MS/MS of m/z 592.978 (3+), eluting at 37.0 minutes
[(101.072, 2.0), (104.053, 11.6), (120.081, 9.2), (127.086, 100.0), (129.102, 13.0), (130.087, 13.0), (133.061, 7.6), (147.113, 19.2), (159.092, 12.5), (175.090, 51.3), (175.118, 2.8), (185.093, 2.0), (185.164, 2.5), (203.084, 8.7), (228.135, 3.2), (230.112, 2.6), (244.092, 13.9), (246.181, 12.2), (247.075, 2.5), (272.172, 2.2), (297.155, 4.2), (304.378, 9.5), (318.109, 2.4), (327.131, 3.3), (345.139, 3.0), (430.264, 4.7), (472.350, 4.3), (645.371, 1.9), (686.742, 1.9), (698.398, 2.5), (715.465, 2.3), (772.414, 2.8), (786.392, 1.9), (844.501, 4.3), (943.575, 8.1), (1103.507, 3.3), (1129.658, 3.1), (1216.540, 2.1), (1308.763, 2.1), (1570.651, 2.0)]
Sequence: AMDQTTWVEKDILVK
Reliability: confident
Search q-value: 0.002
Neutral mass: 1775.912 Da
Annotated peaks: imm Q = 101.072, imm M = 104.053, y1-H2O = 129.102, y1-NH3 = 130.087, y1 = 147.113, imm W = 159.092, a2 = 175.090, b2 = 203.084, QT internal = 230.112, DQ internal = 244.092, y2 = 246.181, MD internal = 247.075, b3 = 318.109, DQT-H2O internal = 327.131, DQT internal = 345.139, y4 = 472.350, y6 = 715.465, y7 = 844.501, y8 = 943.575, y9 = 1129.658

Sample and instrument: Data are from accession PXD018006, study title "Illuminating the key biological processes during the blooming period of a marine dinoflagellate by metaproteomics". Source species: Prorocentrum donghaiense. Proteolysis was carried out with trypsin. For these measurements the instrument was Q Exactive HF and fragmentation was done by HCD.